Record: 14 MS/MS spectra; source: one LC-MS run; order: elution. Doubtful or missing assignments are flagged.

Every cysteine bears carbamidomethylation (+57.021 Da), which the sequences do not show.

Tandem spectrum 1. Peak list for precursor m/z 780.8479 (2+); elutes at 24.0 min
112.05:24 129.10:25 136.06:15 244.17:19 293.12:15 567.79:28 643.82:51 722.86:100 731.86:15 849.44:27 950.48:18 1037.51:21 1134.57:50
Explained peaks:
1134.57 → y11
567.79 → y11++
849.44 → y8
129.10 → y1-H2O
1037.51 → y10
244.17 → y2
950.48 → y9
731.86 → prec-H3PO4++
Proposed peptide: ASTS(+79.97)PSTSSTSSRPK 0.60 / AS(+79.97)TSPSTSSTSSRPK 0.20 / AST(+79.97)SPSTSSTSSRPK 0.05
Same sequence; the site is what is uncertain.
Observed mass: 1559.681 Da

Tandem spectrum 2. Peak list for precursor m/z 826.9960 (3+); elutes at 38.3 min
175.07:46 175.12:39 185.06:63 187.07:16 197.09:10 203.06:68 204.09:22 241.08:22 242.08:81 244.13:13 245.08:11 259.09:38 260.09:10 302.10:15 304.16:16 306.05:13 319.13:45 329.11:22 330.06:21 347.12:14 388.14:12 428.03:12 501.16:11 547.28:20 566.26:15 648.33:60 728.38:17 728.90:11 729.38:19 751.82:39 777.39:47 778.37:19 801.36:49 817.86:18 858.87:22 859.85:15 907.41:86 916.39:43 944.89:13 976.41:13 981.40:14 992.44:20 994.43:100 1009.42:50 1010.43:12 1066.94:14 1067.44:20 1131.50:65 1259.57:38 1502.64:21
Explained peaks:
994.43 → y10
907.41 → y9
242.08 → b3-H2O
203.06 → b2
1131.50 → y11
185.06 → b2-H2O
648.33 → y6
1009.42 → y19++
801.36 → y15++
175.07 → a2
916.39 → y17++
175.12 → y1
751.82 → y14++
1259.57 → y12
329.11 → b4-H2O
858.87 → y16++
1502.64 → y14
547.28 → y5
1067.44 → y20++ isotope
304.16 → y2
187.07 → int(GE)
566.26 → y11++
302.10 → int(DGE)
347.12 → b4
1066.94 → y20++
244.13 → int(GSV)
501.16 → b6-H2O
245.08 → int(ED)
260.09 → b3
Proposed peptide: DSGSDGEDDVNEQHSGSDTGSVER 0.99
Calculated monoisotopic mass: 2477.9651 Da; Explained intensity: 72%; Bonds covered: 16 of 23; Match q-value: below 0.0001; Protein: Protein IWS1 homolog (IWS1, G7NB48); Observed mass: 2477.966 Da; Order not shown by the fragments: D1-S2, G6-E7, N11-E12, G16-D18, G20-V22

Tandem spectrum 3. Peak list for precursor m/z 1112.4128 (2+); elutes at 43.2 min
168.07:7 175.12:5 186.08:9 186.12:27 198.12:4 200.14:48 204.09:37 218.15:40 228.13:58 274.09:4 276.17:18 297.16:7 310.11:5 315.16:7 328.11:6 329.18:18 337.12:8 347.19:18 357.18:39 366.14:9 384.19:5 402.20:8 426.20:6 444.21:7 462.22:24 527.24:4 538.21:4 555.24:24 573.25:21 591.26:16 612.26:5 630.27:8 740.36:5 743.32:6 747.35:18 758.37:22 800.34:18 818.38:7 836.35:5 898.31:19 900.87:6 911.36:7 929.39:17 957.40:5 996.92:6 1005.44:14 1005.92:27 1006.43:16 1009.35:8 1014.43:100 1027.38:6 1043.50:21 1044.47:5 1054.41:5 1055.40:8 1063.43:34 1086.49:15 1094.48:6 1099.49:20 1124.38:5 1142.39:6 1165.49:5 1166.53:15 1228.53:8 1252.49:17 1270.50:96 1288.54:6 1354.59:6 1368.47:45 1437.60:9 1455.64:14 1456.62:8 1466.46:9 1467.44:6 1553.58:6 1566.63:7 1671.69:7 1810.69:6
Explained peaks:
228.13 → b2
200.14 → a2
1368.47 → y12-H3PO4
218.15 → y2
357.18 → b3
1063.43 → prec-H3PO4++
186.12 → int(GK)
555.24 → b5-H2O
462.22 → y4
758.37 → b7
573.25 → b5
1099.49 → b10
898.31 → y8-H3PO4
347.19 → y3
329.18 → a3
591.26 → y5
1466.46 → y12
1228.53 → b11
630.27 → b6
402.20 → int(SEGK)
1055.40 → y18++
315.16 → int(EGK)
444.21 → b4
297.16 → int(EGK-H2O)
1142.39 → y10-H3PO4
426.20 → b4-H2O
740.36 → b7-H2O
612.26 → b6-H2O
Proposed peptide: NLESEGKPEDEGS(+79.97)T(+79.97)EDEAK 0.99
Calculated monoisotopic mass: 2222.8141 Da; Explained intensity: 46%; Bonds covered: 13 of 18; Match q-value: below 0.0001; Protein: Transcription elongation factor A like 5 (TCEAL5, F6XD25); Observed mass: 2222.811 Da; Order not shown by the fragments: P8-D10, G12-T14, A18-K19

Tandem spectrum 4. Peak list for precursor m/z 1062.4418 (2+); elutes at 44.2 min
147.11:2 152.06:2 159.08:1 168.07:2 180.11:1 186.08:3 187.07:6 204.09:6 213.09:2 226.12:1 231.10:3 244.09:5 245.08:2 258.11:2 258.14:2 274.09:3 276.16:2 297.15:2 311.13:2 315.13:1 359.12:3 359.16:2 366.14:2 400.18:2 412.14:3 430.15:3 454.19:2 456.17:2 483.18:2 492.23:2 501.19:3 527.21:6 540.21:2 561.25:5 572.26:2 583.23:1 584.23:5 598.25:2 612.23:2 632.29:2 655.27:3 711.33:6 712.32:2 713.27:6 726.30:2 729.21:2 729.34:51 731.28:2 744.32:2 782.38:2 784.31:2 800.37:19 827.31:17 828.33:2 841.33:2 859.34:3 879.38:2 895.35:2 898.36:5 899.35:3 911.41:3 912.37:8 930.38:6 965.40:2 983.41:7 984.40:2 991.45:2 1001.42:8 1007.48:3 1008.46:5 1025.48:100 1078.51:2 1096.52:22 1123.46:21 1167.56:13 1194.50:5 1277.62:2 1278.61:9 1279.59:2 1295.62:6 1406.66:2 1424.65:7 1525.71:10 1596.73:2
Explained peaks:
1025.48 → y10-H3PO4
729.34 → y7-H3PO4
1096.52 → y11-H3PO4
1123.46 → y10
800.37 → y8-H3PO4
827.31 → y7
1167.56 → y12-H3PO4
1525.71 → y15-H3PO4
912.37 → b10-H2O
1001.42 → b11
1424.65 → y14-H3PO4
983.41 → b11-H2O
1295.62 → y13-H3PO4
930.38 → b10
187.07 → b2
713.27 → b8-H2O
898.36 → y8
561.25 → y5-H3PO4
584.23 → b7-H2O
1194.50 → y11
244.09 → b3
231.10 → int(TE)
859.34 → b9
430.15 → b5
412.14 → b5-H2O
501.19 → b6
359.12 → b4
297.15 → int(APQ)
492.23 → y4
258.14 → y2-H2O
841.33 → b9-H2O
359.16 → int(TEQ)
213.09 → int(TE-H2O)
1596.73 → y16-H3PO4
483.18 → b6-H2O
984.40 → b11-NH3
276.16 → y2
258.11 → int(EQ)
147.11 → y1
731.28 → b8
400.18 → int(EQAA)
632.29 → y6-H3PO4
315.13 → int(GDAA)
226.12 → int(PQ)
159.08 → a2
Proposed peptide: GEGDAATEQAAPQAPAS(+79.97)SEEK 0.95
Calculated monoisotopic mass: 2122.8692 Da; Explained intensity: 79%; Bonds covered: 14 of 20; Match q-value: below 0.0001; Observed mass: 2122.869 Da; Order not shown by the fragments: G1-E2, T7-E8, P12-Q13, P15-S17, S18-E19

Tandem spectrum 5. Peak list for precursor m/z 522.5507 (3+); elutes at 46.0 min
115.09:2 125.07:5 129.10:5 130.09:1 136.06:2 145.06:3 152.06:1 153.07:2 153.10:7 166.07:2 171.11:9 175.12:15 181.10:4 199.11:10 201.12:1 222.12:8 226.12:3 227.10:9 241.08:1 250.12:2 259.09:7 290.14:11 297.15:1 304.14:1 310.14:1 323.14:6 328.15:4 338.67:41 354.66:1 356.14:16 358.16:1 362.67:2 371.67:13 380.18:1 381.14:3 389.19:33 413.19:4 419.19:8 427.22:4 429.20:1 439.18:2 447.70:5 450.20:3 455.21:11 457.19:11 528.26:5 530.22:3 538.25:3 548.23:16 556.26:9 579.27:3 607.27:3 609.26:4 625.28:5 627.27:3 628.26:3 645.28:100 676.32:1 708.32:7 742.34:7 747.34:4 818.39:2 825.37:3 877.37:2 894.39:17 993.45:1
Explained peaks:
645.28 → y5
548.23 → y4
356.14 → int(PEE)
175.12 → y1
371.67 → y6++
290.14 → y2
457.19 → b4
455.21 → int(PEEV)
199.11 → b2
227.10 → int(PE)
556.26 → b5
171.11 → a2
419.19 → y3
742.34 → y6
259.09 → int(EE)
323.14 → y5++
625.28 → b6-H2O
528.26 → a5
181.10 → b2-H2O
328.15 → b3
413.19 → y7-H3PO4++
627.27 → y5-H2O
530.22 → y4-H2O
538.25 → b5-H2O
628.26 → y5-NH3
825.37 → y7-H3PO4
439.18 → b4-H2O
362.67 → y6-H2O++
358.16 → int(EEV)
310.14 → b3-H2O
429.20 → a4
241.08 → int(EE-H2O)
Proposed peptide: TPEEVST(+79.97)PPEEDR 0.90 / TPEEVS(+79.97)TPPEEDR 0.05
Same sequence; the site is what is uncertain.
Calculated monoisotopic mass: 1564.6294 Da; Explained intensity: 63%; Bonds covered: 10 of 12; Observed mass: 1564.630 Da; Order not shown by the fragments: T1-P2, S6-T7

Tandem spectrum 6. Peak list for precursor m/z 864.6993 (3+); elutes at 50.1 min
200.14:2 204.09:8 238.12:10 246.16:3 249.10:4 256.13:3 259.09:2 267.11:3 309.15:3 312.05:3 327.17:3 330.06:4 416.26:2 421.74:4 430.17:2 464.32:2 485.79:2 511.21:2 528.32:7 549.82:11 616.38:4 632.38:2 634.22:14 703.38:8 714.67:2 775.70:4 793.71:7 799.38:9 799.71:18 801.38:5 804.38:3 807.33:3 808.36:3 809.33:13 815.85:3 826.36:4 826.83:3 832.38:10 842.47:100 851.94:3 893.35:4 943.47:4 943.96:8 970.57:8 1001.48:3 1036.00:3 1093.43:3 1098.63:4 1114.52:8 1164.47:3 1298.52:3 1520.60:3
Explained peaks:
842.47 → y8
549.82 → y11++
238.12 → b3-H2O
943.96 → y19-H3PO4++ isotope
970.57 → y9
943.47 → y19-H3PO4++
421.74 → y8++
1098.63 → y11
616.38 → y6
309.15 → b4-H2O
246.16 → y2
256.13 → b3
327.17 → b4
826.83 → b17-H3PO4++
485.79 → y9++
416.26 → y4
200.14 → int(KA)
511.21 → b6-H3PO4
Proposed peptide: APSAS(+79.97)DS(+79.97)DSKADSDGAKPETVAVAR 0.30 / APSAS(+79.97)DSDSKADS(+79.97)DGAKPETVAVAR 0.25 / APSAS(+79.97)DSDS(+79.97)KADSDGAKPETVAVAR 0.25 / something else 0.20
Same sequence; the site is what is uncertain.
Observed mass: 2591.076 Da

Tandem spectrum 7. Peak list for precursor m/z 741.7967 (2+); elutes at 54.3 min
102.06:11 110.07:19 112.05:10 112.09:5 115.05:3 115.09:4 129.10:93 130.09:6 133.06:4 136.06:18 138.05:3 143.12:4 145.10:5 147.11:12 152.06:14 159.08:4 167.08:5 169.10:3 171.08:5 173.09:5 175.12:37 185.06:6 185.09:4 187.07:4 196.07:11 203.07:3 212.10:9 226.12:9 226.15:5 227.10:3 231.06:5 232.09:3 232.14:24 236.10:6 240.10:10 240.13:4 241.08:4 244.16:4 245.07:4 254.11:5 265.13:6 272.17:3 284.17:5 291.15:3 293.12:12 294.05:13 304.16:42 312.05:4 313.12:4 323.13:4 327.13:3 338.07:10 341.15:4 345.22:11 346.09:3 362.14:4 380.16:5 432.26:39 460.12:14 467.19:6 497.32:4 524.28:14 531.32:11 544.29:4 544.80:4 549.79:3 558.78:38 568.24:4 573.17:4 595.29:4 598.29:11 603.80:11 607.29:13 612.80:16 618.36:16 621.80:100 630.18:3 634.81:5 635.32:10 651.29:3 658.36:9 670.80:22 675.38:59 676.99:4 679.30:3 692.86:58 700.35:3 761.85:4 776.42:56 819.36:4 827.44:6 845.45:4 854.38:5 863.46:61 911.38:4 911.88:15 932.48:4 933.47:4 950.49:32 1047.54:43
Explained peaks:
863.46 → y9
675.38 → y7
776.42 → y8
1047.54 → y11
432.26 → y4
558.78 → y12-H3PO4++
175.12 → y1
950.49 → y10
232.14 → y2
618.36 → y6
524.28 → y11++
345.22 → y3
531.32 → y5
338.07 → b3-H3PO4
171.08 → b2-H3PO4
112.09 → Imm-R-NH3
932.48 → y10-H2O
845.45 → y9-H2O
933.47 → y10-NH3
Proposed peptide: TS(+79.97)S(+79.97)PSSTGSVSLGR 0.80 / T(+79.97)SS(+79.97)PSSTGSVSLGR 0.20
Same sequence; the site is what is uncertain.
Observed mass: 1481.579 Da

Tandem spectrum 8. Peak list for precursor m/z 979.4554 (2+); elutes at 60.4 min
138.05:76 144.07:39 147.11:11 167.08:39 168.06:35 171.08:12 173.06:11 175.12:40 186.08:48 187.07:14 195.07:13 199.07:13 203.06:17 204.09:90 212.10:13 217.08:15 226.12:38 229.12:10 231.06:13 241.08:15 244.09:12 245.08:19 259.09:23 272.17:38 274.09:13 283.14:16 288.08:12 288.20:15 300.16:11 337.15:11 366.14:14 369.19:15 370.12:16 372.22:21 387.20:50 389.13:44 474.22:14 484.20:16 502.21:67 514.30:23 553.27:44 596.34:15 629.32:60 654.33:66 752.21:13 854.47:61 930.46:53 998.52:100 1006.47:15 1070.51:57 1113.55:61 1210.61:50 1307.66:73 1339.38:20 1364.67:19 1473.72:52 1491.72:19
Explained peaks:
998.52 → y10
1307.66 → y13
654.33 → y13++
1113.55 → y11
854.47 → y8
930.46 → prec-H3PO4++
1473.72 → y15-H3PO4
1210.61 → y12
387.20 → b4
553.27 → b6-H3PO4
175.12 → y1
272.17 → a3
514.30 → y4
283.14 → b3-NH3
288.20 → y2
369.19 → b4-H2O
1006.47 → b11-H3PO4
173.06 → int(DG)
300.16 → b3
Proposed peptide: GNKSPS(+79.97)PPDGSPAATPEIR 0.90 / GNKS(+79.97)PSPPDGSPAATPEIR 0.05
Same sequence; the site is what is uncertain.
Calculated monoisotopic mass: 1956.8942 Da; Explained intensity: 44%; Bonds covered: 10 of 18; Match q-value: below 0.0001; Observed mass: 1956.896 Da; Order not shown by the fragments: G1-K3, P5-S6, G10-S11, P12-T15, P16-E17

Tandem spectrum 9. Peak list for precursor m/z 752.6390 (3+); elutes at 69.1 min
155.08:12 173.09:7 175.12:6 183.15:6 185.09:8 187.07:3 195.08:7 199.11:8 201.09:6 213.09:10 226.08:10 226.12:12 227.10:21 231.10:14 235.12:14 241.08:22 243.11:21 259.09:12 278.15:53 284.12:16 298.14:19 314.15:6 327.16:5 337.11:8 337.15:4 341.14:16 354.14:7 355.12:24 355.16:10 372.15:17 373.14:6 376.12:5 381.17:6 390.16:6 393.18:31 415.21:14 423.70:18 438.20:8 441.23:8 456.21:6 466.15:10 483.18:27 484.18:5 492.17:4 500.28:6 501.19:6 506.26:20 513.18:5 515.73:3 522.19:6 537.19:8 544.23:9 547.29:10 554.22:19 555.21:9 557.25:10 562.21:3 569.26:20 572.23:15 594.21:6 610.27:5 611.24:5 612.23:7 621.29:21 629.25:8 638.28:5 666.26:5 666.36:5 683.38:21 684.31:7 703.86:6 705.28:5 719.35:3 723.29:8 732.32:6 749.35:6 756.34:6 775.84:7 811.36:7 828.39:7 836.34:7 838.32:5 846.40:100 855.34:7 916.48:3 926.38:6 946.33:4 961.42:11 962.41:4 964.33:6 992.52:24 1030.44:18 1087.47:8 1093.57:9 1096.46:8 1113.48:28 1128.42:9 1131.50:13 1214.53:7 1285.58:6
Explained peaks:
846.40 → y7
278.15 → y2
393.18 → y3
483.18 → b4-H2O
355.12 → b3-H2O
241.08 → b2-H2O
243.11 → int(NQ)
621.29 → y5
227.10 → int(PE)
506.26 → y4
569.26 → int(PQDLD)
554.22 → b5-H2O
298.14 → int(PEA)
1030.44 → y9-H3PO4
423.70 → y7++
372.15 → int(ENQ)
284.12 → int(GPE)
341.14 → int(DPQ)
572.23 → b5
231.10 → a2
1131.50 → y10-H3PO4
226.12 → int(PQ)
259.09 → b2
155.08 → int(GP)
961.42 → y8
355.16 → int(AGPE)
213.09 → int(DP)
1128.42 → y9
544.23 → a5
555.21 → b5-NH3
185.09 → int(DP-CO)
199.11 → int(PE-CO)
629.25 → b6
828.39 → y7-H2O
173.09 → int(AT)
354.14 → int(ENQ-H2O)
855.34 → b8
314.15 → int(NQA)
732.32 → y6-NH3
501.19 → b4
749.35 → y6
373.14 → b3
926.38 → b9
201.09 → int(EA)
611.24 → b6-H2O
838.32 → b8-NH3
515.73 → y9-H3PO4++
Proposed peptide: EENQAGPEATTS(+79.97)DPQDLDMK 0.98
Calculated monoisotopic mass: 2254.8937 Da; Explained intensity: 65%; Bonds covered: 15 of 19; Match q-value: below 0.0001; Observed mass: 2254.895 Da; Order not shown by the fragments: P7-E8, M19-K20

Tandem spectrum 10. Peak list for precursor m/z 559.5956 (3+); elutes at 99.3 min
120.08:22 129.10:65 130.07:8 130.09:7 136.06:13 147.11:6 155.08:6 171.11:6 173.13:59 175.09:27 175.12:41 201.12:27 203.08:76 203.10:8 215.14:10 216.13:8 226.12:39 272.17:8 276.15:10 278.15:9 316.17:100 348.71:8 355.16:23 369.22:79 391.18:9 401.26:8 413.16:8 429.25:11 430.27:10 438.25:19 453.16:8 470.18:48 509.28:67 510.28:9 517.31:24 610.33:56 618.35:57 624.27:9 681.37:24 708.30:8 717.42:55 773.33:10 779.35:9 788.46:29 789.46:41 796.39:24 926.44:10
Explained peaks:
316.17 → b3
369.22 → y3
203.08 → b2
509.28 → y5-H3PO4
610.33 → y6-H3PO4
470.18 → int(PQED)
175.12 → y1
226.12 → int(PQ)
175.09 → a2
796.39 → y8-H3PO4
681.37 → y7-H3PO4
355.16 → int(PQE)
438.25 → y4-H3PO4
429.25 → b4
779.35 → y7
401.26 → a4
272.17 → y2
708.30 → y6
Proposed peptide: MALLPQEDATAS(+79.97)PPR 0.99
Calculated monoisotopic mass: 1675.7641 Da; Explained intensity: 55%; Bonds covered: 8 of 14; Observed mass: 1675.765 Da; Order not shown by the fragments: M1-A2, P5-D8, T10-S12
Looks chimeric with: TVEEAENIAVTSGVVR (3+, m/z 558.63): b2 201.12, y4 430.27, y5 517.31, y6 618.35, y7 717.42, b7 773.33, y8 788.46

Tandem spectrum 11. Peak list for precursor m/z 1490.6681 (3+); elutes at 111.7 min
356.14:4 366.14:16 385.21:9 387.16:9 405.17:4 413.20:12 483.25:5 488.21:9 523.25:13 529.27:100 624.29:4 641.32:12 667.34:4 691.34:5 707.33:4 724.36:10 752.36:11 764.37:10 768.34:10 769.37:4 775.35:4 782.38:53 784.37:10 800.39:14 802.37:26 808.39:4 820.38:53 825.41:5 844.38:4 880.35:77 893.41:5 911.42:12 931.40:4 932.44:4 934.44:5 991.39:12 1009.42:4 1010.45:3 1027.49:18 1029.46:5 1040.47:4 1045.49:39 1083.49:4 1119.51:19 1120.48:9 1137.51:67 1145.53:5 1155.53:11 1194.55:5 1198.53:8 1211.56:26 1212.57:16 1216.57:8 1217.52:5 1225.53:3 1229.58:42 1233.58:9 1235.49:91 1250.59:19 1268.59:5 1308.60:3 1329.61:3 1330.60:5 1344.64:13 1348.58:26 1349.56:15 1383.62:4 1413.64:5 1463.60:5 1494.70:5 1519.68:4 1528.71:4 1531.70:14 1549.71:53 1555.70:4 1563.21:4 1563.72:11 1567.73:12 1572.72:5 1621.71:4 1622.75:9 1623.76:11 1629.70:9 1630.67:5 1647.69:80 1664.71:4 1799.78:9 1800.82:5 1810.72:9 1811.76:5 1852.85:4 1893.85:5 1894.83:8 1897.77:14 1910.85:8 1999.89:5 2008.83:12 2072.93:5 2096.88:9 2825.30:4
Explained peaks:
529.27 → y4
1235.49 → y10
1647.69 → y14
880.35 → y7
1137.51 → y10-H3PO4
782.38 → y7-H3PO4
820.38 → b7
1549.71 → y14-H3PO4
1229.58 → b11
1045.49 → b9
802.37 → b7-H2O
1348.58 → y11
1211.56 → b11-H2O
1250.59 → y11-H3PO4
1027.49 → b9-H2O
1212.57 → b11-NH3
1897.77 → y16
523.25 → b9++
991.39 → y8-H2O
911.42 → y8-H3PO4
413.20 → int(PSDL)
2008.83 → y17-NH3
1623.76 → b15 isotope
1799.78 → y16-H3PO4
1622.75 → b15
1629.70 → y14-H2O
387.16 → b3-H2O
488.21 → b4-H2O
2096.88 → y18
483.25 → int(KEPQ)
2072.93 → b19
1463.60 → y12
691.34 → b6
1630.67 → y14-NH3
1494.70 → b14
1852.85 → b17
405.17 → b3
356.14 → int(PEE)
1040.47 → y9-H3PO4
624.29 → int(PPAQET)
1664.71 → y30++
775.35 → y14-H3PO4++
1308.60 → b12-H2O
Proposed peptide: EFQTGKEPQPSPPAQETGYSTLAQSYPSDLPEEPSS(+79.97)PQER 0.75 / EFQTGKEPQPSPPAQETGYSTLAQSYPSDLPEEPS(+79.97)SPQER 0.20
Same sequence; the site is what is uncertain.
Observed mass: 4468.982 Da

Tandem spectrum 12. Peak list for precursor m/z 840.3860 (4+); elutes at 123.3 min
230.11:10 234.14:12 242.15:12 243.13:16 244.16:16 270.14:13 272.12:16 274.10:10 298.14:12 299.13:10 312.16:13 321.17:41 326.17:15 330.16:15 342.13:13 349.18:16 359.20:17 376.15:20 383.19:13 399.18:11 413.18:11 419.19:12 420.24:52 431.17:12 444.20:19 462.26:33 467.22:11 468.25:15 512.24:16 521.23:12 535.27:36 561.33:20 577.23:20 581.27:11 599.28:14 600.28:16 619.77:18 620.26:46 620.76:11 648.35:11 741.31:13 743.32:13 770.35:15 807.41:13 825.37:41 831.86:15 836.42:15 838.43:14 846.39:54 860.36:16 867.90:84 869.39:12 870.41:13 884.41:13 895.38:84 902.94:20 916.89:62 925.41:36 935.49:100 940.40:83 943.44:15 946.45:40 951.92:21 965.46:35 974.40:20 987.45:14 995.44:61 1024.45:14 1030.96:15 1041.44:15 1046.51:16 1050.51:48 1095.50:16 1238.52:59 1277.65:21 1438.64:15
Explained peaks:
895.38 → y16++
940.40 → b8
995.44 → y18++
1238.52 → b11-H2O
846.39 → y16-H3PO4++
420.24 → y4
321.17 → y3
825.37 → b7
946.45 → y18-H3PO4++
535.27 → y5
1277.65 → y12
951.92 → y17++
902.94 → y17-H3PO4++
512.24 → b4
1095.50 → y20++
1046.51 → y20-H3PO4++
1438.64 → b13-H2O
326.17 → int(PEV)
1041.44 → b9
599.28 → b5
342.13 → int(PED)
234.14 → y2
581.27 → b5-H2O
648.35 → y6
413.18 → b3
230.11 → int(TQ)
Proposed peptide: WPEVSPEDTQSLSLSEES(+79.97)PSKETSLDVSSK 0.90 / WPEVSPEDTQSLSLS(+79.97)EESPSKETSLDVSSK 0.05
Same sequence; the site is what is uncertain.
Calculated monoisotopic mass: 3357.5025 Da; Explained intensity: 43%; Bonds covered: 16 of 29; Observed mass: 3357.515 Da; Order not shown by the fragments: W1-E3, P6-E7, S11-L12, S15-S18, P19-S24, S29-K30
Looks chimeric with: TDLNPDNLQGGDDLDPNYVLSSR (3+, m/z 840.06): b3 330.16, y3 349.18, y4 462.26, y5 561.33, y7 838.43, y8 935.49, y9 1050.51

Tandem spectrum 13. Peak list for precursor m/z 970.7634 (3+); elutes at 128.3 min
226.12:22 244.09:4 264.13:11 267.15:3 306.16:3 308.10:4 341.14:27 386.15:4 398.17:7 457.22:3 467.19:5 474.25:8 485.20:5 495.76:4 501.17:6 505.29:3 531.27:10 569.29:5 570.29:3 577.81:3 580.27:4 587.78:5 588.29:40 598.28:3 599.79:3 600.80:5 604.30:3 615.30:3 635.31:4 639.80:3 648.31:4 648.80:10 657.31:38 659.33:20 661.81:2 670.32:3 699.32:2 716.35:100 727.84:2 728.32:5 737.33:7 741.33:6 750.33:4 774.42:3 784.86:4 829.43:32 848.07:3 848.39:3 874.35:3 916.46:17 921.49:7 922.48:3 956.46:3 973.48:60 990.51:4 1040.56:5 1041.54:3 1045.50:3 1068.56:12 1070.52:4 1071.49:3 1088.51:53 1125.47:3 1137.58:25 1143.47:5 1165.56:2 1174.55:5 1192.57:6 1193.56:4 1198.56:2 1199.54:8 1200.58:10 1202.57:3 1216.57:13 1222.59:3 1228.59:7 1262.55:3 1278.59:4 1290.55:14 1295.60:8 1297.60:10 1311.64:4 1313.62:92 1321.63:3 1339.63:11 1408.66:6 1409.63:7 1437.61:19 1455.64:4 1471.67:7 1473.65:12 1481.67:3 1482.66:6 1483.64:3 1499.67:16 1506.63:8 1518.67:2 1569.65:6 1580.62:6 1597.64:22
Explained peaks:
716.35 → y8
1313.62 → y14
973.48 → y11
1088.51 → y12
588.29 → y6
657.31 → y14++
829.43 → y9
341.14 → int(PQD)
1597.64 → b14
226.12 → int(PQ)
659.33 → y7
1437.61 → b13
916.46 → y10
1499.67 → b14-H3PO4
1290.55 → b12
1216.57 → y13
1473.65 → y15
1339.63 → b13-H3PO4
531.27 → y5
648.80 → y14-NH3++
474.25 → y4
1199.54 → y13-NH3
1295.60 → y14-H2O
737.33 → y15++
1409.63 → a13
398.17 → int(PQDG)
1569.65 → a14
501.17 → int(CPQD)
1192.57 → b12-H3PO4
1580.62 → b14-NH3
1143.47 → b11
485.20 → int(PQDGS)
728.32 → y15-H2O++
648.31 → y14-H2O++
244.09 → int(QD)
386.15 → int(CPQ)
308.10 → int(FC)
750.33 → b14-H3PO4++
1455.64 → y15-H2O
1262.55 → a12
670.32 → b13-H3PO4++
306.16 → y2
1125.47 → b11-H2O
1071.49 → y12-NH3
598.28 → int(PQDGSL)
505.29 → int(PPGPR)
599.79 → y13-H2O++
1045.50 → b11-H3PO4
956.46 → y11-NH3
457.22 → y4-NH3
1222.59 → y24++
699.32 → y8-NH3
1198.56 → y13-H2O
Proposed peptide: DSS(+79.97)PPGPRPTAFFCPQDGSLGAGGPAMR 0.60 / DS(+79.97)SPPGPRPTAFFCPQDGSLGAGGPAMR 0.35
Same sequence; the site is what is uncertain.
Protein: G protein-regulated inducer of neurite outgrowth 1 (GPRIN1, H9FPJ5); Observed mass: 2909.268 Da

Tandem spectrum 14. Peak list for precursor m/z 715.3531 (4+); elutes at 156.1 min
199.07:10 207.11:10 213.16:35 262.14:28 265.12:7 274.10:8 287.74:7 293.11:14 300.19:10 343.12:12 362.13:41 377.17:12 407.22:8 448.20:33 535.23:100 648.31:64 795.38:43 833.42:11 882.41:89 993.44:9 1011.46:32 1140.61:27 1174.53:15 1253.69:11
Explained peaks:
535.23 → y5
882.41 → y8
648.31 → y6
795.38 → y7
213.16 → b2
448.20 → y4
1011.46 → y9
262.14 → y2
1140.61 → b10
1174.53 → y10
293.11 → int(YE)
377.17 → y3
1253.69 → b11
833.42 → b7
300.19 → b3
993.44 → y9-H2O
274.10 → int(GSE)
265.12 → int(YE-CO)
Proposed peptide: VLSPLRS(+79.97)PPLIGSESAYESFLSADDK 0.85 / VLS(+79.97)PLRSPPLIGSESAYESFLSADDK 0.15
Same sequence; the site is what is uncertain.
Calculated monoisotopic mass: 2857.3787 Da; Explained intensity: 86%; Bonds covered: 14 of 25; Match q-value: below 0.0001; Observed mass: 2857.383 Da; Order not shown by the fragments: V1-L2, P4-S7, P8-L10, G12-A16, D25-K26

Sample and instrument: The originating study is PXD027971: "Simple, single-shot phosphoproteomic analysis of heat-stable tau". The study covers Macaca mulatta and Rattus norvegicus. Sample details: material: dorsolateral prefrontal cortex; time: 19.5 years of age; age group: aged, low tau phosphorylation; extract: heat-stable fraction, TiO2 phosphopeptide enrichment. The protease used was trypsin. Instrument = Q Exactive.